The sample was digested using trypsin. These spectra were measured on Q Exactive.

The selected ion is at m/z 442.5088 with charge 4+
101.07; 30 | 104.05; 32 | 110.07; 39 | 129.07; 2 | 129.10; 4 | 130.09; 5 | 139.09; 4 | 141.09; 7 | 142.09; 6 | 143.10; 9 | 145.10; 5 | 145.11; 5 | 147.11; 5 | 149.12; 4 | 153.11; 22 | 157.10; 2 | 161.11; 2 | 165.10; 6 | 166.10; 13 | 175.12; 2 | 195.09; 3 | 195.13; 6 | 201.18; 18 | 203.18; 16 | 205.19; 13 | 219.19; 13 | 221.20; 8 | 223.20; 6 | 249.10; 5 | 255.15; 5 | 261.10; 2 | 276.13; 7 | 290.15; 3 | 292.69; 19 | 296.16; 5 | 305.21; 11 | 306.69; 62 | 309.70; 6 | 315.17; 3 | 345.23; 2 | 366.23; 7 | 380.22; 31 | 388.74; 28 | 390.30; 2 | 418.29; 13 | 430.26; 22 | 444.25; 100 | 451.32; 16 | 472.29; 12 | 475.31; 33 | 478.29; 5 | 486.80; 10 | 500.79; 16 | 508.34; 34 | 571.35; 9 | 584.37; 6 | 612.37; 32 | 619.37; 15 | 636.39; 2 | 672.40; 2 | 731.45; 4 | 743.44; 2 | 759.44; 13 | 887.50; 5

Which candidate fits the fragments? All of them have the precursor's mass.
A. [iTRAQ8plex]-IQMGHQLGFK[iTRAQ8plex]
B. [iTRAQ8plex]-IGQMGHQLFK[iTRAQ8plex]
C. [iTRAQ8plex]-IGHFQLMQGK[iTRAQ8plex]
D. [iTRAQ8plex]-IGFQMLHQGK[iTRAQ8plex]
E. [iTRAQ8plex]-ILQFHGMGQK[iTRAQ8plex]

C, which is [iTRAQ8plex]-IGHFQLMQGK[iTRAQ8plex]. Counting the matched b and y ions gives 2 for A, 3 for B, 12 for C, 5 for D and 5 for E.

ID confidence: 99%
Fragment ions: 444.25 = b5++; 306.69 = b3++; 110.07 = immonium H; 508.34 = y2+; 475.31 = b2+; 612.37 = b3+; 104.05 = immonium M; 380.22 = b4++; 101.07 = immonium Q; 500.79 = b6++; 451.32 = y1+; 619.37 = y3-NH3+; 418.29 = b1+; 759.44 = b4+; 305.21 = intact tag; 276.13 = internal FQ; 584.37 = a3+; 887.50 = b5+; 731.45 = a4+; 195.09 = internal GH; 390.30 = a1+; 636.39 = y3+